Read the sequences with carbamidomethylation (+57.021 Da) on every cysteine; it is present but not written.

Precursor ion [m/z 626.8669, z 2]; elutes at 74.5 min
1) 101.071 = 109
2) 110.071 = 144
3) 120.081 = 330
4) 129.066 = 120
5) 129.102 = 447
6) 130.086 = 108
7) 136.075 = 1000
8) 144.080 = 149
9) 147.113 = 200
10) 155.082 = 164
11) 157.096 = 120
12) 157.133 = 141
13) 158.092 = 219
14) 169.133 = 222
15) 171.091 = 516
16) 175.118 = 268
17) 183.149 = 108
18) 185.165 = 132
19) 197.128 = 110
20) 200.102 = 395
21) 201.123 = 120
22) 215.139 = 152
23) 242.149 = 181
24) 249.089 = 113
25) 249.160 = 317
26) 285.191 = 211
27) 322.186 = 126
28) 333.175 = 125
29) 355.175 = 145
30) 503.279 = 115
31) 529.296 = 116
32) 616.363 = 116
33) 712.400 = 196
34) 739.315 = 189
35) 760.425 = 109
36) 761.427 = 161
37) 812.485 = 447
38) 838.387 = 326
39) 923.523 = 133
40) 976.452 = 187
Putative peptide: AGAIQPVLGIADK, secure
PTMs: none
Calculated mass: 1251.7187 Da
Precursor error: +0.4 ppm
Explained intensity: 29%
Measured neutral mass: 1251.719 Da
Residues the ladder does not order: A1-G2, I4-Q5, P6-V7, G9-I10, A11-D12
Identified fragments: {"a2": 101.071, "b2": 129.066, "y1-H2O": 129.102, "y1-NH3": 130.086, "y1": 147.113, "b3": 200.102, "internal GAI": 242.149, "y3": 333.175, "y5": 503.279, "y6": 616.363, "y8": 812.485, "y9-NH3": 923.523}

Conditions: enzyme=trypsin. Run on Q Exactive HF.